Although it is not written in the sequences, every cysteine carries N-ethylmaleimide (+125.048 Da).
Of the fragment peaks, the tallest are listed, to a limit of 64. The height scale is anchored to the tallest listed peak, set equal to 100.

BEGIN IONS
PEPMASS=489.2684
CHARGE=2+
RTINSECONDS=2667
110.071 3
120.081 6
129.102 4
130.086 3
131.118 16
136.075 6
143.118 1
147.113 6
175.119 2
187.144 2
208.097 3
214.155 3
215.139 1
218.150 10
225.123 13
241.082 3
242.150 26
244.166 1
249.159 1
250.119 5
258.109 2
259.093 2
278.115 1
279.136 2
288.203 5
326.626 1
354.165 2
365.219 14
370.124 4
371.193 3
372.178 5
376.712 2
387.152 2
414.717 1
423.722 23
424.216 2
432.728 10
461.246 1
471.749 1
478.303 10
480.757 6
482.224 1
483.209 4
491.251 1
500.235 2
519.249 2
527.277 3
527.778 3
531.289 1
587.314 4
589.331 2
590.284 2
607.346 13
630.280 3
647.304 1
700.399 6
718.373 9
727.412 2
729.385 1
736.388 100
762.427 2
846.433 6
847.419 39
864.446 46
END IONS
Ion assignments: 736.388 y6, 864.446 y7, 847.419 y7-NH3, 242.150 b2, 423.722 y7-H2O²⁺, 365.219 y3, 225.123 b2-NH3, 607.346 y5, 218.150 y2, 432.728 y7²⁺, 478.303 y4, 718.373 y6-H2O, 147.113 y1, 846.433 y7-H2O, 480.757 prec-NH3²⁺, 120.081 imm(F), 372.178 int. EEL, 129.102 y1-H2O, 483.209 b4-NH3, 371.193 b3, 241.082 int. EE-H2O, 214.155 a2, 130.086 y1-NH3, 500.235 b4, 424.216 y7-NH3²⁺, 354.165 b3-NH3, 387.152 int. QEE, 258.109 int. QE, 519.249 int. EELF, 259.093 int. EE, 589.331 y5-H2O, 482.224 b4-H2O
Suggested sequence: IQEELFAK
P(correct): 0.99
Competing matches: none found
PTMs: none; Elemental formula: C45H72N10O14; Explained intensity: 81%; Cleavages seen: 7 of 7

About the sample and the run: Species listed for the study: Yarrowia lipolytica and Rhodotorula toruloides. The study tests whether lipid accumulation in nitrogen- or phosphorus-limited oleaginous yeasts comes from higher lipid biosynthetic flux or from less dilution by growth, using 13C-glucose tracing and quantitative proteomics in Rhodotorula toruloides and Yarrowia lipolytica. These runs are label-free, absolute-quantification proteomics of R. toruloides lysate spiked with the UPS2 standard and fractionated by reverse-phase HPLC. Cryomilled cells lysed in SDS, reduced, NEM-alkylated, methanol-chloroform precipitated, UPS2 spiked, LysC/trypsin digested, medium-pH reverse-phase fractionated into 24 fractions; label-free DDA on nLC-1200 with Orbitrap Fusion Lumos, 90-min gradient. The protein sample was treated with trypsin for digestion. Ions fragmented via HCD.